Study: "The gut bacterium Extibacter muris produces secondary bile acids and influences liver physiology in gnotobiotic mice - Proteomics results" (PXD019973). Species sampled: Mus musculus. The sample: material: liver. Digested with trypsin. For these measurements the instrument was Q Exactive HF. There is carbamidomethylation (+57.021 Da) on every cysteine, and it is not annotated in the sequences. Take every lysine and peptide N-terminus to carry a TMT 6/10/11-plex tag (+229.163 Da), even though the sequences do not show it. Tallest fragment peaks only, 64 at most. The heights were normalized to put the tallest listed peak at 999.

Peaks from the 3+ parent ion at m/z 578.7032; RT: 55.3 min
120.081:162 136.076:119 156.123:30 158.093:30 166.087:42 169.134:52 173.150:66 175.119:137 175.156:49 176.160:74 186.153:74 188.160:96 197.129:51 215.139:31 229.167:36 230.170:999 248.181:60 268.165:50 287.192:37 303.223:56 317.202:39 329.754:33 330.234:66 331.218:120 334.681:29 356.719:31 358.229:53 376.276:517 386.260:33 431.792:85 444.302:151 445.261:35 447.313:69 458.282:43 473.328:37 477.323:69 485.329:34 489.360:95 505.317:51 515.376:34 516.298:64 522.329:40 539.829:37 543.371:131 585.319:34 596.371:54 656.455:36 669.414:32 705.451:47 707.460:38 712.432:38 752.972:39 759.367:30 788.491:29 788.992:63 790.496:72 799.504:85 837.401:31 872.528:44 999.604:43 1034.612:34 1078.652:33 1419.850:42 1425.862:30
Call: TLVITDKEK
Posterior probability: 0.99
Molecular formula: C70[13C]12H143N14[15N]3O22 | Monoisotopic mass: 1733.0907 Da | Intensity explained: 47% | Bond coverage: 7 of 8 | Protein match: Large ribosomal subunit protein eL38 (Rpl38, Q9JJI8) | Protein positions: 44-52 | Organism: Mus musculus | Precursor neutral mass: 1733.088 Da | Cleavage: one end was not made by the enzyme | Order not fixed by the main ion series: T5-D6
Peak annotations:
120.081 162 unassigned
136.076 119 unassigned
156.123 30 unassigned
158.093 30 unassigned
166.087 42 unassigned
169.134 52 unassigned
173.150 66 unassigned
175.119 137 unassigned
175.156 49 unassigned
176.160 74 unassigned
186.153 74 unassigned
188.160 96 unassigned
197.129 51 unassigned
215.139 31 unassigned
229.167 36 unassigned
230.170 999 whole tag
248.181 60 unassigned
268.165 50 unassigned
287.192 37 unassigned
303.223 56 a1
317.202 39 unassigned
329.754 33 unassigned
330.234 66 unassigned
331.218 120 b1
334.681 29 unassigned
356.719 31 unassigned
358.229 53 unassigned
376.276 517 y1
386.260 33 unassigned
431.792 85 y3++
444.302 151 b2
445.261 35 unassigned
447.313 69 unassigned
458.282 43 unassigned
473.328 37 unassigned
477.323 69 unassigned
485.329 34 unassigned
489.360 95 unassigned
505.317 51 y2
515.376 34 a3
516.298 64 unassigned
522.329 40 unassigned
539.829 37 y5++
543.371 131 b3
585.319 34 unassigned
596.371 54 y6++
656.455 36 b4
669.414 32 unassigned
705.451 47 unassigned
707.460 38 unassigned
712.432 38 unassigned
752.972 39 unassigned
759.367 30 unassigned
788.491 29 unassigned
788.992 63 unassigned
790.496 72 unassigned
799.504 85 unassigned
837.401 31 unassigned
872.528 44 b6
999.604 43 unassigned
1034.612 34 unassigned
1078.652 33 y5
1419.850 42 unassigned
1425.862 30 unassigned